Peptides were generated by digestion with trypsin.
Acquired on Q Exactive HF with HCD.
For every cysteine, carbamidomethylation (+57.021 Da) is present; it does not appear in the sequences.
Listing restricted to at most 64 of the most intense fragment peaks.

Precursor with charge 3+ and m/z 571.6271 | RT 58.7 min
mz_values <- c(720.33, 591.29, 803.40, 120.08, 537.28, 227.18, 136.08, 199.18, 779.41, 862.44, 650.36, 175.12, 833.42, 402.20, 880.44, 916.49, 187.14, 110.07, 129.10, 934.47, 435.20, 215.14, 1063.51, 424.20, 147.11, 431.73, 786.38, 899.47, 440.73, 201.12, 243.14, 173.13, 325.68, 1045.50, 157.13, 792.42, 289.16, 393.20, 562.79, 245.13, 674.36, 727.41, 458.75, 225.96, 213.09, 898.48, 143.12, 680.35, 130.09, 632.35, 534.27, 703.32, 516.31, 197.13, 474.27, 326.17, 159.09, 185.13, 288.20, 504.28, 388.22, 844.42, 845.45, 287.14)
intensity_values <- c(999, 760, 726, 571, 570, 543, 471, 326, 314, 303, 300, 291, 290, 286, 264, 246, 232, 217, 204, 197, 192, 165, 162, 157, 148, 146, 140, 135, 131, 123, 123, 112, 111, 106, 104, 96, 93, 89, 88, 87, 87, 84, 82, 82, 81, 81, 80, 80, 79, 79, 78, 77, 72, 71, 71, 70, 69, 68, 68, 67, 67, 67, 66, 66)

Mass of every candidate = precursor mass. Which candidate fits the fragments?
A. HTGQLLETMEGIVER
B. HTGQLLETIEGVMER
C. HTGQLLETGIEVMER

B
Count the b and y ions that match: 12 for A, 15 for B and 13 for C.

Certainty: almost certain, 99%
Peak identities: 720.33 is y6+, 591.29 is y5+, 537.28 is b5+, 227.18 is internal-LL, 199.18 is internal-LL-CO, 779.41 is b7+, 862.44 is b8-H2O+, 650.36 is b6+, 175.12 is y1+, 833.42 is y7+, 880.44 is b8+, 187.14 is internal-TI-CO, 110.07 is immonium H, 934.47 is y8+, 435.20 is y3+, 215.14 is internal-TI, 1063.51 is y9+, 424.20 is b4+, 431.73 is b8-H2O++, 440.73 is b8++, 243.14 is internal-LE, 325.68 is b6++, 1045.50 is y9-H2O+, 632.35 is b6-H2O+, 534.27 is y4+, 703.32 is y6-NH3+, 197.13 is internal-TI-H2O, 287.14 is y2-NH3+